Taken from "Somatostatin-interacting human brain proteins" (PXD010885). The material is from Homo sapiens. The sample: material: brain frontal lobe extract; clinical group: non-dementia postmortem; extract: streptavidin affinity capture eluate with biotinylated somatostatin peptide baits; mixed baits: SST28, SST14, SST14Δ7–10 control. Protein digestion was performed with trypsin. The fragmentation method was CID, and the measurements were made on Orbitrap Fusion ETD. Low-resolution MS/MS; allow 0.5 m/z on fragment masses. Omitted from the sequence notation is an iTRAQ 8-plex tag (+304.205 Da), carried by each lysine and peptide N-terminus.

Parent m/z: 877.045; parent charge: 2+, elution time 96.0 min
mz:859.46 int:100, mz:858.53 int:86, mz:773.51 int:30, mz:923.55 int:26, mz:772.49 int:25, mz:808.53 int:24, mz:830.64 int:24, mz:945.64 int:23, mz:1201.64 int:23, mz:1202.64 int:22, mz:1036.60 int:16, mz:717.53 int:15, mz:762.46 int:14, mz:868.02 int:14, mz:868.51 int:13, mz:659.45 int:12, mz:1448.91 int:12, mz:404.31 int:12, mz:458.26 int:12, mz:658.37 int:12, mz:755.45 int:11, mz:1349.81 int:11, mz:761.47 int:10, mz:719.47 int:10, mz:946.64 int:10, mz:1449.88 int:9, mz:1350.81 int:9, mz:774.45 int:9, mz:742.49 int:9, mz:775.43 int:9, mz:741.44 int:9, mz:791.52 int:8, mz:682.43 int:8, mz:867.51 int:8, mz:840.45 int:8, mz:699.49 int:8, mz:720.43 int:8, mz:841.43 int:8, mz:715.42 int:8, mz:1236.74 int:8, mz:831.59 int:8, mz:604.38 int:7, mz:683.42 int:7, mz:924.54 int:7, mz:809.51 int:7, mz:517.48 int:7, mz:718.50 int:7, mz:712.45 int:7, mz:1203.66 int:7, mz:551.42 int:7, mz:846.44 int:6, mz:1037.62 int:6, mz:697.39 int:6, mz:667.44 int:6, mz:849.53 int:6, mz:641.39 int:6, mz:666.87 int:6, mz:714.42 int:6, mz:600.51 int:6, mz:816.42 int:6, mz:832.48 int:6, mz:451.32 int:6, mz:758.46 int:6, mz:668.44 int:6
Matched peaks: 451.32 -> y(1) +K, 808.53 -> y(4) +QTQ, 923.55 -> y(5) +N[+0.9840], 1036.60 -> y(6) +I, 1236.74 -> y(8) +TV, 1349.81 -> y(9) +L, 404.31 -> b(1) +V, 517.48 -> b(2) +L, 717.53 -> b(4) +TV, 830.64 -> b(5) +I, 945.64 -> b(6) +N[+0.9840], 791.52 -> y(4)-NH3, 600.51 -> b(3)-H2O, 699.49 -> b(4)-H2O, 868.02 -> precursor-H2O++, 718.50 -> b(4) iso1, 809.51 -> y(4) iso1, 831.59 -> b(5) iso1, 924.54 -> y(5) iso1, 946.64 -> b(6) iso1, 1037.62 -> y(6) iso1, 1350.81 -> y(9) iso1
Peptide: VLTVIN[+0.9840]QTQK (confidence 0.90)
PTMs: deamidation on N6
Chemical formula: C64[13C]14H137N19[15N]2O23
Monoisotopic mass: 1752.0607 Da
Cleavages seen: 6 of 9
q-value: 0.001
Source protein: Large ribosomal subunit protein uL29 (RPL35, P42766)
Protein positions: 57-66
Taxon: Homo sapiens
Measured neutral mass: 1752.075 Da